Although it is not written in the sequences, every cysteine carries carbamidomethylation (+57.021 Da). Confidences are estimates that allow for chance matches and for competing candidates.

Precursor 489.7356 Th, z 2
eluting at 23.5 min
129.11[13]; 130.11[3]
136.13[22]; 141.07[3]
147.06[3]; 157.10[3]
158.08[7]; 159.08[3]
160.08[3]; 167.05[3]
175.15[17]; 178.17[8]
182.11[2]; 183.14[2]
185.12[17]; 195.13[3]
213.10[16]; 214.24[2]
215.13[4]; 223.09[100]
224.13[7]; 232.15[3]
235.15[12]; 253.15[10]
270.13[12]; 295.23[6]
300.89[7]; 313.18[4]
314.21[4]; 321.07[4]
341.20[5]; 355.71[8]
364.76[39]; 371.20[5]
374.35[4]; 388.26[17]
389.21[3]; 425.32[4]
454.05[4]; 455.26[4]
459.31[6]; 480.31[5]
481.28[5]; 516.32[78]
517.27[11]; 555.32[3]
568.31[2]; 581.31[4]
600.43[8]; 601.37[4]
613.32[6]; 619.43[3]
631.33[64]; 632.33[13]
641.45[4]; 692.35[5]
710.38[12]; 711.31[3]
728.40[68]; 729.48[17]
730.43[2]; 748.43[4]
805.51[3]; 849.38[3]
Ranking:
1. SYPDGAGGVR [almost certain]
Bond coverage: 6 of 9 | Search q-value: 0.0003 | Order taken from the database: S1-Y2, G7-V9
Fragment assignments: 223.09 (a2), 516.32 (y6), 728.40 (y8), 631.33 (y7), 364.76 (y8++), 136.13 (immonium Y), 729.48 (y8 isotope), 388.26 (y4), 175.15 (y1), 632.33 (y7 isotope), 710.38 (y8-H2O), 517.27 (y6 isotope), 355.71 (y8-H2O++), 158.08 (y1-NH3), 459.31 (y5), 613.32 (y7-H2O), 371.20 (y4-NH3), 313.18 (y3-H2O), 389.21 (y4 isotope), 157.10 (y1-H2O)

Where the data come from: Sample origin: Mycolicibacterium smegmatis. Sample details: material: whole cells; medium: Middlebrook 7H9; time: mid-exponential phase (OD600 0.8); genotype: nagA deletion mutant. Proteolysis was carried out with trypsin. Analysis was carried out on Orbitrap Fusion. The fragment scans are low resolution (about ±0.5 m/z).